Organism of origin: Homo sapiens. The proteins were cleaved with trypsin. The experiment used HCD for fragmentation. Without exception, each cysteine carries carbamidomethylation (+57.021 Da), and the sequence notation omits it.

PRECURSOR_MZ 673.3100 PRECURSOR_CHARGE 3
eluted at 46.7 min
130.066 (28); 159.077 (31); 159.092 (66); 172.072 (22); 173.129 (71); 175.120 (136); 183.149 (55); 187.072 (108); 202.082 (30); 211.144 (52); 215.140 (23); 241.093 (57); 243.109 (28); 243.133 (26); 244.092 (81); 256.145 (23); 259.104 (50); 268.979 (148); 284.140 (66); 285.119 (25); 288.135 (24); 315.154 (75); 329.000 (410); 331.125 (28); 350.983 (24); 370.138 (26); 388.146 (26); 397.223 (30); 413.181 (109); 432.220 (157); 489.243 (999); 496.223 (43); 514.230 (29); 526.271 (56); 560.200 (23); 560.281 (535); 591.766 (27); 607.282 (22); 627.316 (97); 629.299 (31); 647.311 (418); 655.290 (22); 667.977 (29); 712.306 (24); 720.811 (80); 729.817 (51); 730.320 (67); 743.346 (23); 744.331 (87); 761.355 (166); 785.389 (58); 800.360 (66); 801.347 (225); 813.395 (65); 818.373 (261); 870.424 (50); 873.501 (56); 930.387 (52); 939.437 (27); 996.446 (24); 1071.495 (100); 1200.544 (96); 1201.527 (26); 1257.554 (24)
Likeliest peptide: LPWETWGSGGEGNSAGGAER
Confidence: 90%
Competing matches: none
Explained intensity: 77% | Species: Homo sapiens
Annotated peaks:
- 489.24: y5+
- 560.28: y6+
- 647.31: y7+
- 818.37: y9+
- 801.35: y9-NH3+
- 761.36: y8+
- 432.22: y4+
- 175.12: y1+
- 413.18: int(PWE)
- 187.07: int(GE)
- 1071.50: b10+
- 627.32: b5+
- 1200.54: b11+
- 744.33: y8-NH3+
- 244.09: int(GGE)
- 315.15: y7-H2O++
- 159.09: imm W
- 284.14: int(PW)
- 800.36: y9-H2O+
- 813.40: b6+
- 241.09: int(GNS-H2O)
- 526.27: b4+
- 183.15: a2+
- 211.14: b2+
- 930.39: y10-NH3+
- 870.42: b7+
- 259.10: int(GNS)
- 159.08: int(SA)
- 629.30: y7-H2O+
- 202.08: int(NS)
- 397.22: b3+
- 514.23: int(PWET)
- 331.13: int(SGGE)
- 939.44: b8-H2O+
- 388.15: int(EGNS)
- 1257.55: b12+
- 288.14: int(TW)
- 743.35: y8-H2O+
- 256.15: int(PW-CO)
- 172.07: int(GN)